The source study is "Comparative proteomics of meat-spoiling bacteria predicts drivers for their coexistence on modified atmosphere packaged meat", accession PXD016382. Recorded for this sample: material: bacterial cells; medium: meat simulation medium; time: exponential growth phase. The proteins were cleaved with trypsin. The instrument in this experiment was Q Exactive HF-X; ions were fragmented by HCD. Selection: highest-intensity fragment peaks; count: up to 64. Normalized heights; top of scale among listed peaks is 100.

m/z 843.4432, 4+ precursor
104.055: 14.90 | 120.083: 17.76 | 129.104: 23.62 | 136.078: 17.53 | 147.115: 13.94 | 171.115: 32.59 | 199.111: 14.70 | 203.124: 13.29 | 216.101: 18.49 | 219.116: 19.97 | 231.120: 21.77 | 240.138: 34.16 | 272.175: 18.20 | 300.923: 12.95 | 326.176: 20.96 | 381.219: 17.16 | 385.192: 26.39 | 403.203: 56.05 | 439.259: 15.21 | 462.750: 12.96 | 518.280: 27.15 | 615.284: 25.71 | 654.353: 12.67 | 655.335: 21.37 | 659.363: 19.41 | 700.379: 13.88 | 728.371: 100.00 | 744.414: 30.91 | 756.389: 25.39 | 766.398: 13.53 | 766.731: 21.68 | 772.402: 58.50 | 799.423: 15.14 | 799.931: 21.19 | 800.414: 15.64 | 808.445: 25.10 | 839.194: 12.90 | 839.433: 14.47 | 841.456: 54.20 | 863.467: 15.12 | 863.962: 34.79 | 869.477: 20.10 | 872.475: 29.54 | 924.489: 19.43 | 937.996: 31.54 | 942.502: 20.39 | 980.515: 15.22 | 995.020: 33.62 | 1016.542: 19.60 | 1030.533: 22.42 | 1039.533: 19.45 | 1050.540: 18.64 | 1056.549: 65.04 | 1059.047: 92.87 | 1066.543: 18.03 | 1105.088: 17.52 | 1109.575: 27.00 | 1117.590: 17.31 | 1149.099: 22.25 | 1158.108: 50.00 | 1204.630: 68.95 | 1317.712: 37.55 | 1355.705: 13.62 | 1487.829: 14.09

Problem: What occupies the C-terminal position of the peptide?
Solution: It is lysine (K).

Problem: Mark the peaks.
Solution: 147.115 is y1 +K | 381.219 is y3 +SF | 518.280 is y4 +H | 655.335 is y5 +H | 219.116 is y5^3 | 756.389 is y6 +T | 869.477 is y7 +L | 1016.542 is y8 +F | 1117.590 is y9 +T | 1204.630 is y10 +S | 1317.712 is y11 +I | 659.363 is y11^2 | 1487.829 is y13 +GI | 744.414 is y13^2 | 808.445 is y14^2 +Q | 872.475 is y15^2 +Q | 937.996 is y16^2 +M | 995.020 is y17^2 +N | 1030.533 is y18^2 +A | 1059.047 is y19^2 +G | 1109.575 is y20^2 +T | 1158.108 is y21^2 +P | 772.402 is y21^3 | 240.138 is b2 +[Gln->pyro-Glu]-QK | 403.203 is b3 +Y | 615.284 is b5 +PD | 728.371 is b6 +I | 841.456 is b7 +I | 942.502 is b8 +T | 1056.549 is b9 +N | 129.104 is y1-H2O | 799.931 is y14-NH3^2 | 863.467 is y15-H2O^2 | 863.962 is y15-NH3^2 | 1050.540 is y19-NH3^2 | 1149.099 is y21-H2O^2 | 385.192 is b3-H2O | 924.489 is b8-H2O | 462.750 is b8-H2O^2 | 1039.533 is b9-NH3 | 700.379 is a6 | 171.115 is GI internal | 199.111 is PT internal | 216.101 is TN internal | 326.176 is PDI internal | 439.259 is PDII internal | 654.353 is PDIITN internal | 104.055 is imm. M | 120.083 is imm. F | 136.078 is imm. Y

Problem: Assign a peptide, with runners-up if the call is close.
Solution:
1. [Gln->pyro-Glu]-QKYPDIITNPTGANMQQGIISTFLTHHSFK [99%]

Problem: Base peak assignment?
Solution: m/z 728.371 is due to b6, that is, the first 6 residues (QKYPDI), charge 1+.